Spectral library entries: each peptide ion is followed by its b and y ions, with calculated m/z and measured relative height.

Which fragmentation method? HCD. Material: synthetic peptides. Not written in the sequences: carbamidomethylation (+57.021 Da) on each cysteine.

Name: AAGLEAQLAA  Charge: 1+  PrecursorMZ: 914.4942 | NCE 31
peak_mz 143.0815 rel 6 assignment b2
peak_mz 161.0921 rel 9 assignment y2
peak_mz 200.1030 rel 87 assignment b3
peak_mz 274.1761 rel 10 assignment y3
peak_mz 313.1870 rel 97 assignment b4
peak_mz 402.2347 rel 9 assignment y4
peak_mz 442.2296 rel 100 assignment b5
peak_mz 473.2718 rel 2 assignment y5
peak_mz 513.2667 rel 79 assignment b6
peak_mz 641.3253 rel 70 assignment b7
peak_mz 754.4094 rel 38 assignment b8
peak_mz 825.4465 rel 7 assignment b9

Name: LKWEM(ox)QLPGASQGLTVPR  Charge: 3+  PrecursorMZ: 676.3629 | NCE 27
peak_mz 175.1190 rel 6 assignment y1
peak_mz 186.1237 rel 1 assignment y3^2
peak_mz 242.1863 rel 8 assignment b2
peak_mz 272.1717 rel 35 assignment y2
peak_mz 293.1896 rel 1 assignment y5^2
peak_mz 371.2401 rel 16 assignment y3
peak_mz 385.7296 rel 4 assignment y7^2
peak_mz 416.7047 rel 10 assignment b6^2
peak_mz 428.2656 rel 3 assignment b3
peak_mz 429.2456 rel 4 assignment y8^2
peak_mz 472.2878 rel 48 assignment y4
peak_mz 473.2468 rel 6 assignment b7^2
peak_mz 541.8013 rel 86 assignment y11^2
peak_mz 550.2839 rel 6 assignment b9^2
peak_mz 557.3082 rel 2 assignment b4
peak_mz 585.3719 rel 20 assignment y5
peak_mz 585.8024 rel 6 assignment b10^2
peak_mz 598.3433 rel 3 assignment y12^2
peak_mz 642.3933 rel 100 assignment y6
peak_mz 662.3726 rel 3 assignment y13^2
peak_mz 693.3477 rel 2 assignment b12^2
peak_mz 721.8585 rel 10 assignment b13^2
peak_mz 770.4519 rel 22 assignment y7
peak_mz 778.4005 rel 2 assignment b14^2
peak_mz 828.9243 rel 4 assignment b15^2
peak_mz 832.4022 rel 28 assignment b6
peak_mz 857.4839 rel 32 assignment y8
peak_mz 878.4586 rel 1 assignment b16^2
peak_mz 893.4512 rel 1 assignment y16^2
peak_mz 928.5211 rel 3 assignment y9
peak_mz 945.4863 rel 51 assignment b7
peak_mz 985.5425 rel 16 assignment y10
peak_mz 1082.5953 rel 40 assignment y11
peak_mz 1099.5604 rel 4 assignment b9
peak_mz 1170.5975 rel 10 assignment b10
peak_mz 1257.6296 rel 3 assignment b11
peak_mz 1385.6882 rel 1 assignment b12
peak_mz 1442.7097 rel 1 assignment b13

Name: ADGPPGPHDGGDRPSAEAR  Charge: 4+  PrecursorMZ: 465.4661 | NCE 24
peak_mz 175.1190 rel 1 assignment y1
peak_mz 187.0713 rel 17 assignment b2
peak_mz 244.0928 rel 3 assignment b3
peak_mz 246.1561 rel 6 assignment y2
peak_mz 315.6639 rel 1 assignment y6^2
peak_mz 341.1456 rel 1 assignment b4
peak_mz 393.7145 rel 2 assignment y7^2
peak_mz 423.1973 rel 1 assignment y12^3
peak_mz 438.1983 rel 1 assignment b5
peak_mz 455.5482 rel 5 assignment y13^3
peak_mz 474.5554 rel 15 assignment y14^3
peak_mz 479.7387 rel 1 assignment y9^2
peak_mz 506.9063 rel 97 assignment y15^3
peak_mz 508.2494 rel 9 assignment y10^2
peak_mz 539.2573 rel 36 assignment y16^3
peak_mz 558.2644 rel 100 assignment y17^3
peak_mz 562.2485 rel 1 assignment b18^3
peak_mz 565.7629 rel 6 assignment y11^2
peak_mz 596.6067 rel 41 assignment y18^3
peak_mz 630.3206 rel 2 assignment y6
peak_mz 634.2924 rel 1 assignment y12^2
peak_mz 682.8187 rel 6 assignment y13^2
peak_mz 711.3295 rel 10 assignment y14^2
peak_mz 759.8558 rel 32 assignment y15^2
peak_mz 786.4217 rel 1 assignment y7
peak_mz 807.3506 rel 1 assignment b17^2
peak_mz 808.3822 rel 1 assignment y16^2
peak_mz 1015.4915 rel 1 assignment y10

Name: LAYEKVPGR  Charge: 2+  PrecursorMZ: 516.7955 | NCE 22
peak_mz 175.1190 rel 2 assignment y1
peak_mz 185.1284 rel 12 assignment b2
peak_mz 232.1404 rel 1 assignment y2
peak_mz 278.6819 rel 2 assignment y5^2
peak_mz 303.1683 rel 2 assignment b5^2
peak_mz 329.1932 rel 33 assignment y3
peak_mz 343.2032 rel 2 assignment y6^2
peak_mz 348.1918 rel 8 assignment b3
peak_mz 424.7349 rel 100 assignment y7^2
peak_mz 428.2616 rel 25 assignment y4
peak_mz 460.2534 rel 31 assignment y8^2
peak_mz 477.2344 rel 13 assignment b4
peak_mz 556.3566 rel 22 assignment y5
peak_mz 605.3293 rel 6 assignment b5
peak_mz 685.3992 rel 12 assignment y6
peak_mz 704.3978 rel 12 assignment b6
peak_mz 801.4505 rel 1 assignment b7
peak_mz 848.4625 rel 9 assignment y7
peak_mz 858.4720 rel 1 assignment b8
peak_mz 919.4996 rel 1 assignment y8

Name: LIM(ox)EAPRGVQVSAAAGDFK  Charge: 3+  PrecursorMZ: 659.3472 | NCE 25
peak_mz 147.1128 rel 5 assignment y1
peak_mz 227.1754 rel 26 assignment b2
peak_mz 294.1812 rel 14 assignment y2
peak_mz 340.1741 rel 1 assignment y7^2
peak_mz 374.2108 rel 16 assignment b3
peak_mz 383.6901 rel 1 assignment y8^2
peak_mz 433.2243 rel 1 assignment y9^2
peak_mz 466.2296 rel 4 assignment y4
peak_mz 492.2708 rel 2 assignment b9^2
peak_mz 503.2534 rel 5 assignment b4
peak_mz 537.2667 rel 6 assignment y5
peak_mz 556.3000 rel 12 assignment b10^2
peak_mz 574.2905 rel 6 assignment b5
peak_mz 575.2986 rel 1 assignment y12^2
peak_mz 605.8343 rel 4 assignment b11^2
peak_mz 608.3038 rel 15 assignment y6
peak_mz 649.3503 rel 3 assignment b12^2
peak_mz 679.3409 rel 9 assignment y7
peak_mz 684.8688 rel 1 assignment b13^2
peak_mz 720.3874 rel 2 assignment b14^2
peak_mz 737.3940 rel 24 assignment y15^2
peak_mz 766.3730 rel 16 assignment y8
peak_mz 801.9153 rel 44 assignment y16^2
peak_mz 841.9302 rel 2 assignment b17^2
peak_mz 865.4414 rel 7 assignment y9
peak_mz 875.4330 rel 100 assignment y17^2
peak_mz 931.9751 rel 3 assignment y18^2
peak_mz 983.5342 rel 2 assignment b9
peak_mz 993.5000 rel 2 assignment y10
peak_mz 1111.5929 rel 1 assignment b10

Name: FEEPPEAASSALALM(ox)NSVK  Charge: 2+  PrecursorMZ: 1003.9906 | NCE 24
peak_mz 147.1128 rel 2 assignment y1
peak_mz 246.1812 rel 1 assignment y2
peak_mz 277.1183 rel 4 assignment b2
peak_mz 406.1609 rel 3 assignment b3
peak_mz 447.2562 rel 2 assignment y4
peak_mz 503.2137 rel 2 assignment b4
peak_mz 594.2916 rel 2 assignment y5
peak_mz 707.3756 rel 3 assignment y6
peak_mz 729.3090 rel 2 assignment b6
peak_mz 752.8875 rel 1 assignment y15^2
peak_mz 778.4128 rel 4 assignment y7
peak_mz 800.3461 rel 6 assignment b7
peak_mz 801.4138 rel 100 assignment y16^2
peak_mz 865.9351 rel 6 assignment y17^2
peak_mz 871.3832 rel 4 assignment b8
peak_mz 891.4968 rel 3 assignment y8
peak_mz 958.4153 rel 2 assignment b9
peak_mz 962.5339 rel 2 assignment y9
peak_mz 1049.5659 rel 4 assignment y10
peak_mz 1136.5980 rel 6 assignment y11
peak_mz 1207.6351 rel 7 assignment y12
peak_mz 1278.6722 rel 3 assignment y13
peak_mz 1504.7676 rel 5 assignment y15
peak_mz 1601.8203 rel 3 assignment y16

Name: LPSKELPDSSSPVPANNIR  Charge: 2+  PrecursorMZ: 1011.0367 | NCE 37
peak_mz 175.1190 rel 10 assignment y1
peak_mz 211.1441 rel 15 assignment b2
peak_mz 288.2030 rel 3 assignment y2
peak_mz 298.1761 rel 6 assignment b3
peak_mz 402.2459 rel 3 assignment y3
peak_mz 426.2711 rel 11 assignment b4
peak_mz 516.2889 rel 4 assignment y4
peak_mz 555.3137 rel 40 assignment b5
peak_mz 587.3260 rel 1 assignment y5
peak_mz 668.3978 rel 21 assignment b6
peak_mz 677.3415 rel 1 assignment y13^2
peak_mz 684.3787 rel 35 assignment y6
peak_mz 783.4471 rel 1 assignment y7
peak_mz 862.4523 rel 2 assignment y16^2
peak_mz 880.4999 rel 23 assignment y8
peak_mz 905.9683 rel 1 assignment y17^2
peak_mz 954.4947 rel 1 assignment y18^2
peak_mz 967.5320 rel 12 assignment y9
peak_mz 1054.5640 rel 9 assignment y10
peak_mz 1141.5961 rel 46 assignment y11
peak_mz 1238.6263 rel 1 assignment b12
peak_mz 1256.6229 rel 9 assignment y12
peak_mz 1353.6757 rel 100 assignment y13
peak_mz 1466.7598 rel 16 assignment y14
peak_mz 1595.8024 rel 9 assignment y15
peak_mz 1810.9293 rel 3 assignment y17

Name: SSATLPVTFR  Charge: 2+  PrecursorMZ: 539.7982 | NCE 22
peak_mz 175.0713 rel 4 assignment b2
peak_mz 175.1190 rel 1 assignment y1
peak_mz 246.1084 rel 2 assignment b3
peak_mz 310.1818 rel 4 assignment y5^2
peak_mz 322.1874 rel 1 assignment y2
peak_mz 347.1561 rel 10 assignment b4
peak_mz 366.7238 rel 2 assignment y6^2
peak_mz 417.2476 rel 1 assignment y7^2
peak_mz 423.2350 rel 2 assignment y3
peak_mz 452.7662 rel 2 assignment y8^2
peak_mz 460.2402 rel 15 assignment b5
peak_mz 496.2822 rel 1 assignment y9^2
peak_mz 522.3035 rel 2 assignment y4
peak_mz 619.3562 rel 100 assignment y5
peak_mz 656.3614 rel 1 assignment b7
peak_mz 732.4403 rel 15 assignment y6
peak_mz 833.4880 rel 16 assignment y7
peak_mz 904.5251 rel 8 assignment y8

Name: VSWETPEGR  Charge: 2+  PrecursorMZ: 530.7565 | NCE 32
peak_mz 175.1190 rel 27 assignment y1
peak_mz 187.1077 rel 18 assignment b2
peak_mz 229.6215 rel 2 assignment y4^2
peak_mz 232.1404 rel 31 assignment y2
peak_mz 280.1454 rel 2 assignment y5^2
peak_mz 361.1830 rel 2 assignment y3
peak_mz 373.1870 rel 2 assignment b3
peak_mz 437.7063 rel 7 assignment y7^2
peak_mz 458.2358 rel 78 assignment y4
peak_mz 481.2223 rel 1 assignment y8^2
peak_mz 502.2296 rel 3 assignment b4
peak_mz 559.2834 rel 98 assignment y5
peak_mz 603.2773 rel 1 assignment b5
peak_mz 688.3260 rel 100 assignment y6
peak_mz 874.4053 rel 48 assignment y7
peak_mz 961.4374 rel 38 assignment y8

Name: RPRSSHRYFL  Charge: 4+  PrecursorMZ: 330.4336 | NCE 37
peak_mz 132.1019 rel 62 assignment y1
peak_mz 205.6348 rel 35 assignment b3^2
peak_mz 249.1508 rel 14 assignment b4^2
peak_mz 254.1611 rel 34 assignment b2
peak_mz 292.6668 rel 22 assignment b5^2
peak_mz 293.1670 rel 100 assignment b7^3
peak_mz 361.1963 rel 77 assignment b6^2
peak_mz 439.2468 rel 30 assignment b7^2
peak_mz 584.3263 rel 22 assignment b5
peak_mz 721.3853 rel 14 assignment b6

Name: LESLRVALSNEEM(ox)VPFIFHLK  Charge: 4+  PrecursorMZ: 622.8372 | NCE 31
peak_mz 147.1128 rel 14 assignment y1
peak_mz 243.1339 rel 22 assignment b2
peak_mz 260.1969 rel 10 assignment y2
peak_mz 330.1660 rel 2 assignment b3
peak_mz 349.7134 rel 2 assignment b6^2
peak_mz 385.2320 rel 4 assignment b7^2
peak_mz 397.2558 rel 12 assignment y3
peak_mz 443.2500 rel 2 assignment b4
peak_mz 451.2683 rel 42 assignment y7^2
peak_mz 500.8026 rel 2 assignment y8^2
peak_mz 544.3242 rel 14 assignment y4
peak_mz 574.3203 rel 23 assignment y9^2
peak_mz 599.3511 rel 5 assignment b5
peak_mz 606.8328 rel 17 assignment b11^2
peak_mz 638.8416 rel 2 assignment y10^2
peak_mz 657.4083 rel 12 assignment y5
peak_mz 671.3541 rel 7 assignment b12^2
peak_mz 698.4196 rel 5 assignment b6
peak_mz 720.3942 rel 2 assignment y18^3
peak_mz 749.4049 rel 7 assignment y19^3
peak_mz 760.3843 rel 3 assignment y12^2
peak_mz 769.4567 rel 23 assignment b7
peak_mz 804.4767 rel 13 assignment y6
peak_mz 860.4424 rel 5 assignment y14^2
peak_mz 882.5407 rel 14 assignment b8
peak_mz 901.5294 rel 100 assignment y7
peak_mz 969.5728 rel 9 assignment b9
peak_mz 1000.5978 rel 9 assignment y8
peak_mz 1083.6157 rel 9 assignment b10
peak_mz 1147.6333 rel 4 assignment y9
peak_mz 1212.6583 rel 4 assignment b11
peak_mz 1341.7009 rel 2 assignment b12